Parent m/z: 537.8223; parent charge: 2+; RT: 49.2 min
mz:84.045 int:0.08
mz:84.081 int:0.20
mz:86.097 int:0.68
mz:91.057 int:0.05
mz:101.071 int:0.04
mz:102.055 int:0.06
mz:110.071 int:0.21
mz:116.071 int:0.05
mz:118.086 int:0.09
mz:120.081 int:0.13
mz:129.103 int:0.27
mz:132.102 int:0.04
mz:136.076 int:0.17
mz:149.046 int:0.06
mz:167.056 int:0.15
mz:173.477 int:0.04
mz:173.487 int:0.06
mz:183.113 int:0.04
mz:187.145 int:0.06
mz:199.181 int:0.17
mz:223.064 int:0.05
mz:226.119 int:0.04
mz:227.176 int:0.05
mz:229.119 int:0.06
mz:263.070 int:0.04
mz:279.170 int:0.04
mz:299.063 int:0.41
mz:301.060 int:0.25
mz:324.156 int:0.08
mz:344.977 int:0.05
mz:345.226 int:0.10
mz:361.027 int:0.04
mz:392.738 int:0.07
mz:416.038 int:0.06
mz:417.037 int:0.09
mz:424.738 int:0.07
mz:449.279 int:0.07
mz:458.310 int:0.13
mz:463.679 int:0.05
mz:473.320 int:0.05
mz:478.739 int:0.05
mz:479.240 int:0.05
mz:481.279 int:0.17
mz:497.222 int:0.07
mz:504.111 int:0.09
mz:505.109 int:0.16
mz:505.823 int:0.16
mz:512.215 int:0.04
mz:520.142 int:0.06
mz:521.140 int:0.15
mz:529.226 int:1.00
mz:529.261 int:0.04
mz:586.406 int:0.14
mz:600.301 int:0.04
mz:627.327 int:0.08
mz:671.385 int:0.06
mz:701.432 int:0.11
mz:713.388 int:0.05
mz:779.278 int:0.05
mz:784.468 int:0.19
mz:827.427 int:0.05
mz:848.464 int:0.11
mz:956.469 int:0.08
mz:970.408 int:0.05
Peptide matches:
* LLM[Oxidation]DKIGRL	0.99
Formula: C47H87N13O13S
Calculated mass: 1073.6267 Da
Matched intensity: 33%
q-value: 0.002
Protein's organism: Homo sapiens
Ions assigned:
* 84.081 = Imm-K-NH3
* 86.097 = Imm-L/I
* 132.102 = y1
* 199.181 = a2
* 227.176 = b2
* 345.226 = y3
* 392.738 = y7-CH4SO++
* 424.738 = y7++
* 449.279 = y8-CH4SO++
* 458.310 = y4
* 481.279 = y8++
* 505.823 = precursor-CH4SO++
* 586.406 = y5
* 701.432 = y6
* 713.388 = b6-NH3
* 784.468 = y7-CH4SO
* 848.464 = y7

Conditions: Taxonomy: Homo sapiens. Recorded for this sample: run type: fraction series; strain: SK-N-MC expressing HLA-A*02:01; material: cells; health: Ewing sarcoma; treatment: interferon gamma; dose: 100 IU/mL; time: 24 h; extract: HLA class I peptides (bb7.2 immunoprecipitation); fraction: 4. Protease treatment was omitted before the peptides were measured. Peptides were fragmented with HCD and the spectra were recorded on Orbitrap Fusion.